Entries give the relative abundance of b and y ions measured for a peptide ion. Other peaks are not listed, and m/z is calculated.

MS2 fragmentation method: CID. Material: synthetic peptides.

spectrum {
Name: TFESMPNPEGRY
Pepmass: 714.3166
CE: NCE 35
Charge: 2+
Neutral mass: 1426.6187
mass/charge	relative abundance	Annotation
249.1234	0.05	b2+
338.1823	0.01	y2+
368.1747	0.01	y6++
378.1660	0.05	b3+
395.2037	0.05	y3+
416.7010	0.04	y7++
465.1980	0.04	b4+
482.2213	0.01	y8++
524.2463	0.01	y4+
525.7373	0.01	y9++
590.2586	0.04	y10++
596.2385	0.18	b5+
621.2991	0.19	y5+
623.7797	0.15	b11++
663.7928	0.01	y11++
693.2913	0.02	b6+
735.3420	0.02	y6+
807.3342	0.05	b7+
832.3948	1.00	y7+
963.4353	0.07	y8+
1033.4296	0.02	b9+
1050.4673	0.11	y9+
1090.4509	0.01	b10+
1179.5099	0.09	y10+
1246.5521	0.01	b11+
1326.5784	0.01	y11+
}

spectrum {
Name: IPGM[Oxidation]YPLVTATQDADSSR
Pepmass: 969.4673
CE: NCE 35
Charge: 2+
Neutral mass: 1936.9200
mass/charge	relative abundance	Annotation
349.1830	0.15	y3+
415.2010	0.06	b4+
464.2100	0.03	y4+
526.2361	0.01	y10++
535.2471	0.16	y5+
578.2643	0.16	b5+
632.3124	0.03	y12++
650.2740	0.12	y6+
675.3171	0.22	b6+
680.8388	0.03	y13++
762.3704	0.07	y14++
778.3326	0.08	y7+
788.4011	0.10	b7+
835.8881	0.03	y15++
864.3989	0.08	y16++
879.3802	0.26	y8+
887.4695	0.27	b8+
912.9253	0.76	y17++
950.4174	0.27	y9+
988.5172	0.03	b9+
1051.4651	0.85	y10+
1059.5543	0.04	b10+
1150.5334	0.25	y11+
1160.6021	0.01	b11+
1263.6176	0.07	y12+
1288.6606	0.05	b12+
1360.6703	1.00	y13+
1403.6875	0.12	b13+
1474.7246	0.01	b14+
1523.7336	0.22	y14+
1589.7516	0.09	b15+
1670.7690	0.01	y15+
1676.7836	0.01	b16+
1727.7905	0.06	y16+
1763.8157	0.01	b17+
1824.8433	0.01	y17+
}

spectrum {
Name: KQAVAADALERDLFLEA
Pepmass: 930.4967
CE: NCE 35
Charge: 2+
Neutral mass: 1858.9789
mass/charge	relative abundance	Annotation
328.1979	0.01	b3+
332.1816	0.01	y3+
378.2060	0.01	b8++
427.2664	0.03	b4+
479.2500	0.02	y4+
498.3035	0.03	b5+
499.2693	0.01	b10++
553.2980	0.01	y9++
569.3406	0.03	b6+
577.3198	0.01	b11++
592.3341	0.02	y5+
634.8333	0.04	b12++
646.3301	0.01	y11++
684.3675	0.12	b7+
691.3754	0.09	b13++
717.3672	0.01	y13++
755.4046	0.06	b8+
764.9095	0.44	b14++
802.4199	0.01	y15++
821.4516	0.78	b15++
863.4622	0.08	y7+
866.4492	0.04	y16++
868.4887	0.07	b9+
885.9729	1.00	b16++
992.5048	0.06	y8+
997.5313	0.05	b10+
1105.5887	0.05	y9+
1153.6324	0.04	b11+
1176.6259	0.20	y10+
1268.6593	0.11	b12+
1291.6528	0.08	y11+
1362.6899	0.08	y12+
1381.7434	0.09	b13+
1433.7271	0.13	y13+
1528.8118	0.04	b14+
1532.7955	0.03	y14+
1603.8326	0.07	y15+
1641.8959	0.02	b15+
1731.8912	0.02	y16+
}

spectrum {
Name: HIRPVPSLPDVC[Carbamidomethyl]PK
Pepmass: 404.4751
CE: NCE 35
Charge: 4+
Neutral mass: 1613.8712
mass/charge	relative abundance	Annotation
126.0788	0.01	b2++
136.4220	0.01	b3+++
147.1128	0.02	y1+
202.6017	0.01	y3++
204.1293	0.01	b3++
234.1466	0.01	b6+++
244.1656	0.01	y2+
251.1503	0.01	b2+
252.1360	0.01	y4++
263.1573	0.06	b7+++
300.8520	0.01	b8+++
302.1899	0.01	b5++
333.2029	0.03	b9+++
350.7163	0.01	b6++
358.1758	1.00	y6++
371.5452	0.05	b10+++
394.2323	0.18	b7++
404.1962	0.01	y3+
404.5680	0.01	b11+++
414.7178	0.01	y7++
450.7743	0.75	b8++
457.9116	0.01	b12+++
458.2339	0.01	y8++
490.2625	0.01	b13+++
493.2780	0.01	y13+++
499.3007	0.01	b9++
503.2646	0.05	y4+
504.3041	0.02	b4+
556.8142	0.10	b10++
603.3726	0.01	b5+
604.8208	0.01	y11++
606.3484	0.01	b11++
618.2916	0.07	y5+
682.8714	0.01	y12++
715.3444	0.07	y6+
734.8901	0.01	b13++
739.4134	0.01	y13++
787.4573	0.01	b7+
}

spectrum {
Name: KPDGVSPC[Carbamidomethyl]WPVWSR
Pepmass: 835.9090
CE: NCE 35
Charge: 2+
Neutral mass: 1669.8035
mass/charge	relative abundance	Annotation
262.1510	0.04	y2+
341.1819	0.26	b3+
398.2034	0.02	b4+
421.1973	0.02	b8++
448.2303	0.08	y3+
497.2718	0.21	b5+
514.2369	0.01	b9++
544.2607	0.04	y8++
547.2987	0.03	y4+
562.7633	0.01	b10++
584.3038	0.24	b6+
587.7767	0.02	y9++
612.2975	0.01	b11++
637.3110	0.01	y10++
644.3515	0.44	y5+
681.3566	0.01	b7+
705.3372	0.04	b12++
723.3351	0.03	y12++
748.8532	0.09	b13++
771.8616	0.32	y13++
830.4308	0.06	y6+
841.3873	0.01	b8+
990.4614	0.06	y7+
1027.4666	0.21	b9+
1087.5142	1.00	y8+
1124.5193	0.02	b10+
1174.5463	0.77	y9+
1223.5878	0.07	b11+
1273.6146	0.07	y10+
1330.6361	0.65	y11+
1409.6671	0.03	b12+
1445.6631	0.35	y12+
1496.6991	0.04	b13+
1542.7158	0.09	y13+
}

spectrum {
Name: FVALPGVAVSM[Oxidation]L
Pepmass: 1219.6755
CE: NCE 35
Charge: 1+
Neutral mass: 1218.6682
mass/charge	relative abundance	Annotation
366.1693	0.01	y3+
431.2653	0.01	b4+
465.2378	0.01	y4+
528.3181	0.01	b5+
536.2748	0.02	y5+
585.3395	0.01	b6+
635.3433	0.01	y6+
684.4079	0.08	b7+
692.3647	0.01	y7+
755.4450	0.11	b8+
789.4175	1.00	y8+
854.5134	0.25	b9+
902.5016	0.23	y9+
941.5455	0.07	b10+
973.5387	0.08	y10+
1072.6071	0.01	y11+
1088.5809	0.15	b11+
}

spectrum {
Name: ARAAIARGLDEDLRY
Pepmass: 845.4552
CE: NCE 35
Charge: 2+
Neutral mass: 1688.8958
mass/charge	relative abundance	Annotation
299.1826	0.01	b3+
338.1823	0.01	y2+
355.7246	0.01	b7++
370.2197	0.01	b4+
384.2354	0.01	b8++
451.2664	0.48	y3+
462.2271	0.01	y7++
483.3038	0.03	b5+
498.2909	0.04	b10++
554.3409	0.02	b6+
562.8122	0.01	b11++
566.2933	0.12	y4+
604.3069	0.01	y10++
620.3256	0.12	b12++
676.8677	0.03	b13++
695.3359	0.38	y5+
696.3675	0.10	y12++
710.4420	0.05	b7+
731.8860	0.05	y13++
754.9182	1.00	b14++
767.4635	0.01	b8+
809.9366	0.08	y14++
810.3629	0.08	y6+
880.5475	0.02	b9+
923.4469	0.02	y7+
980.4683	0.06	y8+
995.5745	0.56	b10+
1124.6171	0.05	b11+
1136.5695	0.01	y9+
1207.6066	0.01	y10+
1239.6440	0.32	b12+
1320.6907	0.01	y11+
1352.7281	0.01	b13+
1391.7278	0.01	y12+
1462.7649	0.01	y13+
}

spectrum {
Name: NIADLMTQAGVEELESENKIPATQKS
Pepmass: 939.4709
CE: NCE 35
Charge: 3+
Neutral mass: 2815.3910
mass/charge	relative abundance	Annotation
299.1714	0.01	b3+
316.1741	0.01	y6++
362.2034	0.01	y3+
414.1983	0.03	b4+
463.2511	0.01	y4+
527.2824	0.04	b5+
534.2882	0.01	y5+
558.3064	0.01	y10++
601.8224	0.01	y11++
631.3409	0.08	y6+
658.3229	0.05	b6+
666.3437	0.01	y12++
744.4250	0.01	y7+
759.3705	0.03	b7+
787.4070	0.01	y14++
851.9283	0.05	y15++
872.5200	0.01	y8+
887.4291	0.04	b8+
901.4625	0.04	y16++
929.9733	0.12	y17++
958.4662	0.03	b9+
965.4918	0.24	y18++
986.5629	0.01	y9+
1015.4877	0.01	b10+
1029.5211	0.15	y19++
1036.9939	0.01	b19++
1080.0449	0.54	y20++
1093.5359	0.04	b20++
1114.5562	0.01	b11+
1115.6055	0.01	y10+
1145.5652	0.49	y21++
1177.5808	0.01	b22++
1202.1072	0.18	y22++
1202.6376	0.18	y11+
1243.5988	0.01	b12+
1259.6207	0.38	y23++
1292.1340	0.01	b24++
1295.1393	1.00	y24++
1331.6802	0.01	y12+
1351.6813	0.01	y25++
1372.6414	0.01	b13+
1444.7642	0.01	y13+
1485.7253	0.01	b14+
1573.8068	0.01	y14+
1614.7679	0.01	b15+
1701.8000	0.01	b16+
1702.8494	0.01	y15+
1830.8425	0.01	b17+
1858.9392	0.01	y17+
}